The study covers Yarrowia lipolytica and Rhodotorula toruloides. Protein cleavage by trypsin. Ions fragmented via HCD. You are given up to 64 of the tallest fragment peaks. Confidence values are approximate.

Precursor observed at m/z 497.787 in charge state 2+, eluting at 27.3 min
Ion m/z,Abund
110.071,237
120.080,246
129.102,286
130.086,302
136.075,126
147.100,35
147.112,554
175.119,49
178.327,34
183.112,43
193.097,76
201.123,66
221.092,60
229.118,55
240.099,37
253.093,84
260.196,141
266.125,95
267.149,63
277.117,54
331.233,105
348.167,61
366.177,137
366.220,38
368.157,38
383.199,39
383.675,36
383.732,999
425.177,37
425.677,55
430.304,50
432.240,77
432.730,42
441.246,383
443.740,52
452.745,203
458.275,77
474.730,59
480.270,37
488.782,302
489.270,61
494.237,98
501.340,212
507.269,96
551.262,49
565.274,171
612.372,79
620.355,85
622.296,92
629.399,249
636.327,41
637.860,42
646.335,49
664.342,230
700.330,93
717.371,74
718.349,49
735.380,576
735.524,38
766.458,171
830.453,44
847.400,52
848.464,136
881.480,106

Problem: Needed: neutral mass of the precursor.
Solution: 993.559 Da, i.e. (m/z − 1.00728) × 2.

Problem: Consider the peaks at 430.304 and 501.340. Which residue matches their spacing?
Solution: The interval measures 71.036 and matches alanine (A), residue mass 71.037.

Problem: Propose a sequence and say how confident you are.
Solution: LDHQAVAIK 0.99

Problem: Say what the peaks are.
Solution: y7 2+ = 383.732; b7 = 735.380; y1 = 147.112; y8 2+ = 441.246; y1-NH3 = 130.086; precursor-H2O 2+ = 488.782; y1-H2O = 129.102; y6 = 629.399; imm H = 110.071; b6 = 664.342; y5 = 501.340; y7 = 766.458; b5 = 565.274; y2 = 260.196; b3 = 366.177; b8 = 848.464; y8 = 881.480; y3 = 331.233; b4 = 494.237; int HQ = 266.125; int DH = 253.093; y6-NH3 = 612.372; y8-H2O 2+ = 432.240; b7-H2O = 717.371; a2 = 201.123; b3-H2O = 348.167; precursor-NH3 2+ = 489.270; b2 = 229.118; y4 = 430.304; b6-H2O = 646.335; b7-NH3 = 718.349; b8-H2O = 830.453; y8-NH3 2+ = 432.730

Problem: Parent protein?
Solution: Paired amphipathic helix protein Sin3a (Rt10032_c02g0762, A0A511K9T2, Rhodotorula toruloides), residues 780 to 788 (shared; other genes: 3).

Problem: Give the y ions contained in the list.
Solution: y1, y2, y3, y4, y5, y6, y7 and y8.